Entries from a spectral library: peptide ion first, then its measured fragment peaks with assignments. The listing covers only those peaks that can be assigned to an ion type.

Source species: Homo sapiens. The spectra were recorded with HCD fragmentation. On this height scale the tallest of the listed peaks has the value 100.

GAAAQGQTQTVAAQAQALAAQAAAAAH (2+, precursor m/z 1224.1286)
101.071 18 a2
110.072 45 H immonium
156.077 95 y1
185.128 17 AL internal
200.104 42 b3
227.114 50 y2
271.141 59 b4
298.151 51 y3
399.201 16 b5
440.226 47 y5
511.260 23 y6
584.283 17 b7
639.322 55 y7
685.325 38 b8
710.360 100 y8
781.403 83 y9
813.391 19 b9
894.477 45 y10
965.507 50 y11
995.496 47 b11-H2O
1066.532 16 b12-H2O
1093.557 23 y12
1137.580 18 b13-H2O
1164.600 63 y13
1275.650 19 y14-NH3
1363.716 75 y15
1434.737 100 y16
1533.804 19 y17
Est. probability: 0.99